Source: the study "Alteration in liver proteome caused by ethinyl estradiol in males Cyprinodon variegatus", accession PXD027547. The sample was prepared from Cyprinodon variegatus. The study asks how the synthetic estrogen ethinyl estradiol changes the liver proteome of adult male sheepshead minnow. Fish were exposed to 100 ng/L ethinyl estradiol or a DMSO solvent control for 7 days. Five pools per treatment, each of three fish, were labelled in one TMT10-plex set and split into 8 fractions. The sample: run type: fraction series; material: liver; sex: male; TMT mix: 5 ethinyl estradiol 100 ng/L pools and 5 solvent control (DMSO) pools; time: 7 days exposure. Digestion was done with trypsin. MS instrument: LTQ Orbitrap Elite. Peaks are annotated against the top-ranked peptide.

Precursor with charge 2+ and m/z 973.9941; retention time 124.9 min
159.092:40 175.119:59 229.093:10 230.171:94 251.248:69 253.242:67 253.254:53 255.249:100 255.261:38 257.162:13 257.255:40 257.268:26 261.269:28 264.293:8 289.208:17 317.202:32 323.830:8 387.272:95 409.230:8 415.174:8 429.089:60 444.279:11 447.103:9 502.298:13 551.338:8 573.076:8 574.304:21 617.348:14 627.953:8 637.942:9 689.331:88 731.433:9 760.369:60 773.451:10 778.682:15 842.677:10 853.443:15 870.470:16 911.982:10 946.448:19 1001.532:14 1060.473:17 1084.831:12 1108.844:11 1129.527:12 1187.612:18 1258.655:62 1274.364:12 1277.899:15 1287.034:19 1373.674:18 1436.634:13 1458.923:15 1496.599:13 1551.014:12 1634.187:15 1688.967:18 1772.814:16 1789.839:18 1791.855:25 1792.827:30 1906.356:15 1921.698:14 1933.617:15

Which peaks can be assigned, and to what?
175.119 is y1; 387.272 is y3; 502.298 is y4; 773.451 is y7; 1001.532 is y9; 1187.612 is y10; 1258.655 is y11; 1373.674 is y12; 317.202 is b1; 574.304 is b3; 689.331 is b4; 760.369 is b5; 946.448 is b6; 257.162 is y2-NH3; 870.470 is y8-NH3; 289.208 is a1; 415.174 is internal WNN; 159.092 is imm W; 230.171 is tag ion

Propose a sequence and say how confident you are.
1. [TMT6plex]-SQEDAWNNSAIDLVR	99%